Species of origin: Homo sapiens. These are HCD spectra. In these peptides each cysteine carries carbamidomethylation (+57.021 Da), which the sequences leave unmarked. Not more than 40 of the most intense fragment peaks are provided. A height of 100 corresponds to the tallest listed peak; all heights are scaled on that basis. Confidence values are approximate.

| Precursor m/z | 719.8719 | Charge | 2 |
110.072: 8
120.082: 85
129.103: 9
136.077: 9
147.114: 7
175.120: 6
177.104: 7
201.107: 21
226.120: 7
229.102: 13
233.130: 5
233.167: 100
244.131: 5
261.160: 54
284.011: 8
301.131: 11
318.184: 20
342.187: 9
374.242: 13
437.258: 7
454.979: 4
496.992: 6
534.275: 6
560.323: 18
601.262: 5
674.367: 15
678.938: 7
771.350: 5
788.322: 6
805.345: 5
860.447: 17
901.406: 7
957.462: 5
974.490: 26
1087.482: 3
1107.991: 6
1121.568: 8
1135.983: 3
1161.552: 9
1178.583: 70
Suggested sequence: FLGFNWNWINK
How sure: 0.99
Modifications: none
Molecular formula: C72H95N17O15
Calculated monoisotopic mass: 1437.7194 Da
Error: +6.9 ppm
Explained intensity: 74%
Backbone bonds with an ion: 9 of 10
Observed mass: 1437.729 Da
Order not fixed by the main ion series: F1-L2
Labelled peaks:
y(1)	147.114
y(3)	374.242
y(4)	560.323
y(5)	674.367
y(6)	860.447
y(7)	974.490
y(8)	1121.568
b(2)	261.160
b(3)	318.184
b(9)	1178.583
y(1)-H2O	129.103
y(2)-NH3	244.131
y(7)-NH3	957.462
b(9)-NH3	1161.552
a(2)	233.167
int NW	301.131
F immonium	120.082